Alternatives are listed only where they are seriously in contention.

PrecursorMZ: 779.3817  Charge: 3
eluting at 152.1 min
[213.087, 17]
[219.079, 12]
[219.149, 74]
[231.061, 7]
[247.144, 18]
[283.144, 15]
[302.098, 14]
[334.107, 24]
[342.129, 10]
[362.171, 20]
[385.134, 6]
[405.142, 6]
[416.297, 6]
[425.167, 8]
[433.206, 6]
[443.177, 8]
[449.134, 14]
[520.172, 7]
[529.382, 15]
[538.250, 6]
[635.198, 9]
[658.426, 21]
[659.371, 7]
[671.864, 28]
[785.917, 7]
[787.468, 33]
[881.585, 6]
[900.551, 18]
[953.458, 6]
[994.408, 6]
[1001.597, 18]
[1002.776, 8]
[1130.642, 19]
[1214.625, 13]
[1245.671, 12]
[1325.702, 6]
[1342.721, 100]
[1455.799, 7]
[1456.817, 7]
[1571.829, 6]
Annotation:
416.297 y3 +IRK
529.382 y4 +I
658.426 y5 +E
787.468 y6 +E
900.551 y7 +I
1001.597 y8 +T
1130.642 y9 +E
1245.671 y10 +D
1342.721 y11 +P
671.864 y11++
1455.799 y12 +L
785.917 y13++ +D
247.144 b2 +FV
362.171 b3 +D
433.206 b4 +A
1325.702 y11-NH3
219.149 a2
213.087 int. PD
219.079 int. AM[Oxidation]
231.061 int. DD
302.098 int. ADD
334.107 int. DAM[Oxidation]
342.129 int. PDE
405.142 int. DAM[Oxidation]A
443.177 int. PDET
449.134 int. M[Oxidation]ADD
Putative peptide: FVDAM[Oxidation]ADDLPDETIEEIIRK
Estimated confidence: 99%
PTMs: oxidation on M5
Molecular formula: C101H162N24O37S
Monoisotopic mass: 2335.1253 Da
Precursor error: -0.9 ppm
Matched intensity: 83%
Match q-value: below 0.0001
From protein: Magnesium-protoporphyrin IX monomethyl ester oxidative cyclase, 66 kDa subunit (bchE, H2VFK1)
Observed mass: 2335.123 Da

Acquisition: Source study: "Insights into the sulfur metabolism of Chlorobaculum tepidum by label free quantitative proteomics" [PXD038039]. The sample under study is from Chlorobaculum tepidum TLS. Recorded for this sample: material: whole cell lysate; time: 40 hours post incubation. The digest was prepared with trypsin. Frag. method: HCD.